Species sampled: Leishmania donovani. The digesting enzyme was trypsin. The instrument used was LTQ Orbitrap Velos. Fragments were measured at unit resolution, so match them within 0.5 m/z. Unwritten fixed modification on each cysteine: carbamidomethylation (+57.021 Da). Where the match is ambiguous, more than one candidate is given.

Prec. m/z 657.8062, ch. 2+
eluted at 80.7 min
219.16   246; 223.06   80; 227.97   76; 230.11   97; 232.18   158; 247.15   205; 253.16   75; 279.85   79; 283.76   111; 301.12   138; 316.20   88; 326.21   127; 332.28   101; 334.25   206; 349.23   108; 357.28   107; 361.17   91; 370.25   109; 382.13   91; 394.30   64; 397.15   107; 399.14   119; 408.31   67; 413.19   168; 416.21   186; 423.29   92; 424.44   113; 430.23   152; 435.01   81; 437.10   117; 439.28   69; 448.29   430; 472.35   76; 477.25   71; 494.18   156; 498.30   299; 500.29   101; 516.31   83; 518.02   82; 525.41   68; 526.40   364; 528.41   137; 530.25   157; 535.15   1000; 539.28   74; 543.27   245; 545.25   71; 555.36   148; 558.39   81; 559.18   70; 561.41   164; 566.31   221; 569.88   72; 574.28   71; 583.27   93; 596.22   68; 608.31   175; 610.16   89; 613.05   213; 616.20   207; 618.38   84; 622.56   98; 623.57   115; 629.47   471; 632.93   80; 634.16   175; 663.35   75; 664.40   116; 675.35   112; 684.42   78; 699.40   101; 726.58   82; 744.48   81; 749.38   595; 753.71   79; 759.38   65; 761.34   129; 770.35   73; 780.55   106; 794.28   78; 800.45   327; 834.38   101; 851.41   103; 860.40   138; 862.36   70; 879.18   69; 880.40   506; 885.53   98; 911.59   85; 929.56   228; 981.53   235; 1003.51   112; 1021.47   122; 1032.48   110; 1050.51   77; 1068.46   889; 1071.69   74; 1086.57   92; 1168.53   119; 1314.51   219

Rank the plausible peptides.
VFSTMDVSESGR
Est. probability: 99%

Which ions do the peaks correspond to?
219.16: a2, 232.18: y2, 247.15: b2, 316.20: b3-H2O, 334.25: b3, 430.23: y4-H2O, 448.29: y4, 535.15: y5, 566.31: b5, 608.31: y11^2, 663.35: b6-H2O, 749.38: y7, 862.36: y8-H2O, 880.40: y8, 981.53: y9, 1050.51: y10-H2O, 1068.46: y10

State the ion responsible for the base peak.
m/z 535.15 is assigned as y5, that is, the last 5 residues (SESGR), charge 1+.

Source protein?
Regulatory subunit of type II PKA R-subunit family protein (CGC20_14700, A0A3Q8IJR7), residues 91 to 102.

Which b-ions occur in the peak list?
b2, b3 and b5.